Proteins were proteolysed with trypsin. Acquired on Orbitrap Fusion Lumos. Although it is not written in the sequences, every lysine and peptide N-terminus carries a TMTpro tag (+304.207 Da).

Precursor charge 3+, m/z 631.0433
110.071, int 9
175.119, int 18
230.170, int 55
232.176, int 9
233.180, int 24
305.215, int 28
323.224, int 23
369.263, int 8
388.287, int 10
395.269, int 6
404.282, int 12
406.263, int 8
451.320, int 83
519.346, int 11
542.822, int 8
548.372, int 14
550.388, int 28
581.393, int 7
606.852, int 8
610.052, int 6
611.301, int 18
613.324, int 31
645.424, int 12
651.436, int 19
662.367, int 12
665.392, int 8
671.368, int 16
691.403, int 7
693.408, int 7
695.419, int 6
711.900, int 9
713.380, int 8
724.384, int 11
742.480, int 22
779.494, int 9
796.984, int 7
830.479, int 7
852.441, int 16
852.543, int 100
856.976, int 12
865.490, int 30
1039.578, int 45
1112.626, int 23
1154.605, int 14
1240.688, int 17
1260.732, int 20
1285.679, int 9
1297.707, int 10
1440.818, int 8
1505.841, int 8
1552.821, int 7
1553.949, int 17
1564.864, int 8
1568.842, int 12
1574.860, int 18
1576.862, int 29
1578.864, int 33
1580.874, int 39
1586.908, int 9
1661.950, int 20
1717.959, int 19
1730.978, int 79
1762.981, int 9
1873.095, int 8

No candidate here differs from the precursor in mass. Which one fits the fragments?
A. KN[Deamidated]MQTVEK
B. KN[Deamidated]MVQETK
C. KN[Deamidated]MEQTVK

Answer: C

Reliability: 99%
Marked peaks:
y(1) +K: 451.320
y(2) +V: 550.388
y(3) +T: 651.436
y(4) +Q: 779.494
y(6) +ME: 1039.578
y(7) +N[Deamidated]: 1154.605
b(1)++ +K: 369.263
b(2) +N[Deamidated]: 852.543
b(4) +ME: 1112.626
b(5) +Q: 1240.688
b(6)++ +T: 671.368
b(6)-H2O++: 662.367
b(7)-H2O++: 711.900
tag ion: 305.215